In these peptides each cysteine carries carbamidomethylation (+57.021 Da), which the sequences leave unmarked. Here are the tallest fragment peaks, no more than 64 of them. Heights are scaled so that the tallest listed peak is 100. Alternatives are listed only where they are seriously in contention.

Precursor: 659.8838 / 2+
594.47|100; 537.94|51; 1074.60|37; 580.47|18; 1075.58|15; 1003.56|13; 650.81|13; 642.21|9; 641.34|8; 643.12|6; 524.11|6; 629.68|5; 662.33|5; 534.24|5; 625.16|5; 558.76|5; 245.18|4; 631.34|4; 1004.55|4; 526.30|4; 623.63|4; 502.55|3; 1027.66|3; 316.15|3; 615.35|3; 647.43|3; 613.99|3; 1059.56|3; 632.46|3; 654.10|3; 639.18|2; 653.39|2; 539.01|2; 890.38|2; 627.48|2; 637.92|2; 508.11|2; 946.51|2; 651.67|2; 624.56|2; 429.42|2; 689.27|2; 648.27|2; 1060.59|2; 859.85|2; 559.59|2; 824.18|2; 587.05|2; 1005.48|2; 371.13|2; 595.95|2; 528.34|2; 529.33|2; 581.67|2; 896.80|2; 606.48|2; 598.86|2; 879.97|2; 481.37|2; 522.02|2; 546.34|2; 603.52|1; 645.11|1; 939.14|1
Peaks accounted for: 245.18 [y2]; 316.15 [y3]; 1027.66 [y9]; 534.24 [b4]; 662.33 [b5]; 890.38 [b7]; 1003.56 [b8]; 1074.60 [b9]; 537.94 [b9²⁺]; 594.47 [b10²⁺]; 650.81 [parent-H2O²⁺]; 1004.55 [b8+i]; 1075.58 [b9+i]
Top candidate: YQELKDIIAIL
Confidence: 99%
Mods: none
Molecular formula: C62H103N13O18
Calculated monoisotopic mass: 1317.7544 Da
Share of listed intensity explained: 63%
Cleavages seen: 7 of 10
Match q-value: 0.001
Protein: ATP synthase subunit beta (atpD, P0ABB6)
Taxon: Escherichia coli
Precursor neutral mass: 1317.753 Da
Order not shown by the fragments: Y1-Q2, E3-L4, D6-I7

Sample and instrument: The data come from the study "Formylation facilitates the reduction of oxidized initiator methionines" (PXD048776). Species of origin: Escherichia coli. Conditions of this sample: method: C18 nanoLC, Orbitrap Fusion Lumos, positive mode, DDA CID. The protease here was trypsin. Dissociation method: CID. Low-resolution MS/MS; allow 0.5 m/z on fragment masses.